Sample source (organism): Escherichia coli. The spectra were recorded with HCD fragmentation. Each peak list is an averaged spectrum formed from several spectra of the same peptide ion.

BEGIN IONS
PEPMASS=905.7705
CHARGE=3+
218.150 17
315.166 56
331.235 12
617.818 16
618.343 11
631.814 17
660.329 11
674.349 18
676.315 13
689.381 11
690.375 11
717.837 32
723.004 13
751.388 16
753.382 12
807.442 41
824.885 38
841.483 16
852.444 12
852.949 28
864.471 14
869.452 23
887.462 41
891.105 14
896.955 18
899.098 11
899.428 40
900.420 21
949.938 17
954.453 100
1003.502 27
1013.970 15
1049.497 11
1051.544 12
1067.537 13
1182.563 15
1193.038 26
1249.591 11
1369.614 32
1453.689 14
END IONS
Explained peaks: 218.150 -> y_2 | 331.235 -> y_3 | 618.343 -> y_6 | 689.381 -> y_7 | 1067.537 -> y_10 | 1182.563 -> y_11 | 1453.689 -> y_14 | 751.388 -> b_6 | 864.471 -> b_7 | 631.814 -> b_11++ | 660.329 -> b_12++ | 717.837 -> b_13++ | 824.885 -> b_15++ | 949.938 -> b_17++ | 1013.970 -> b_18++ | 1049.497 -> b_19++ | 1193.038 -> b_22++ | 1249.591 -> b_23++
Call: RKAEEHISSSHGDVDY(+15.99)AQASAELAK 99%
Elemental formula: C113H179N35O43
Theoretical neutral mass: 2714.2896 Da
Share of listed intensity explained: 34%
Bond coverage: 12 of 24
Organism: Escherichia coli
Residues the ladder does not order: R1-H6, S8-H11, Y16-A17, S20-E22, A24-K25